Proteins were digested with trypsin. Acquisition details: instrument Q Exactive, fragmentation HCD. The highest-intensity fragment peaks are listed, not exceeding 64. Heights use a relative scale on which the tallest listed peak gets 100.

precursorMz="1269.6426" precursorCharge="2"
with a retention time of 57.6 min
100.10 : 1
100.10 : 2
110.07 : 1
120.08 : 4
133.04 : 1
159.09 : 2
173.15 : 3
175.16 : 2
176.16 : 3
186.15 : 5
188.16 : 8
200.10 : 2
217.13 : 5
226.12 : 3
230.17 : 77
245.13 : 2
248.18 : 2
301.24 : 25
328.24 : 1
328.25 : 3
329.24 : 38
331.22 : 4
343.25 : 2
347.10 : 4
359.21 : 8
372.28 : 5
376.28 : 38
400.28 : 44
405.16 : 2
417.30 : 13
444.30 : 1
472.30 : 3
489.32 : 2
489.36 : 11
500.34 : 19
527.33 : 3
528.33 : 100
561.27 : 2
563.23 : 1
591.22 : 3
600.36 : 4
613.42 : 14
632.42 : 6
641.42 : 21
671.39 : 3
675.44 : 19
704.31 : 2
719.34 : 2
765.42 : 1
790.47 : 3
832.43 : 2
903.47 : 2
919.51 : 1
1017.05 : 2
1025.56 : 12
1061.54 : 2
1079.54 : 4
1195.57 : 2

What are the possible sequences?
[+229.1629]-VAQIPFC[+57.0215]GEIDC[+57.0215]EDWIK[+229.1629]
Probability: 0.99
Alternatives: -

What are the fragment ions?
y1 376.28, y2 489.36, y3 675.44, y4 790.47, y5 919.51, y6 1079.54, b1 329.24, b2 400.28, b3 528.33, b4 641.42, a1 301.24, a2 372.28, a3 500.34, a4 613.42, AQ internal 200.10, PF-CO internal 217.13, PF internal 245.13, C[+57.0215]GE internal 347.10, PFC[+57.0215] internal 405.16, PFC[+57.0215]GE internal 591.22, PFC[+57.0215]GEI internal 704.31, immonium F 120.08, immonium C(cam) 133.04, immonium W 159.09, cleaved tag 230.17

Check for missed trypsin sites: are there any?
The peptide contains none.

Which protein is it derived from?
Bifunctional glutamate/proline--tRNA ligase (Eprs1, Q8CGC7), residues 1442 to 1458.